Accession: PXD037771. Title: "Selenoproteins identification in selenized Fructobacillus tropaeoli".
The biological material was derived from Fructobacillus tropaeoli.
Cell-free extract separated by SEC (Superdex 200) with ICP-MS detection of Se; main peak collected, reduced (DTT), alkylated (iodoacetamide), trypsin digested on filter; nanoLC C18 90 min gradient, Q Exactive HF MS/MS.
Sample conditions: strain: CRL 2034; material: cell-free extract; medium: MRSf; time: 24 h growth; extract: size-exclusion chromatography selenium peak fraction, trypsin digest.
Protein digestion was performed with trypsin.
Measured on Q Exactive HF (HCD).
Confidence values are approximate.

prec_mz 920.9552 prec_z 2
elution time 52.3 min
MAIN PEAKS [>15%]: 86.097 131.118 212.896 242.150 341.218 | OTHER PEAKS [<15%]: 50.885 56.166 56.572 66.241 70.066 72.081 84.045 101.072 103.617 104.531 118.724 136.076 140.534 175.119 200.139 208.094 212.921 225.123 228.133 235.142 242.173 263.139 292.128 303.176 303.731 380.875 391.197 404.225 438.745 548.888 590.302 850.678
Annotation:
175.12	y1
303.18	y2
404.23	y3
590.30	y4
242.15	b2
341.22	b3
225.12	b2-NH3
200.14	int(QV-CO)
228.13	int(QV)
235.14	int(VY-CO)
263.14	int(VY)
292.13	int(YQ)
391.20	int(QVY)
72.08	V immonium
84.05	E-H2O immonium
86.10	L/I immonium
101.07	Q immonium
136.08	Y immonium
Sequence: LQVYQTFNQEWTQR (very likely)
Chemical formula: C83H121N23O25; Precursor mass error: +3.0 ppm; Bond coverage: 6 of 13; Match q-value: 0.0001; Observed mass: 1839.896 Da; Residues the ladder does not order: L1-Q2, Y4-E10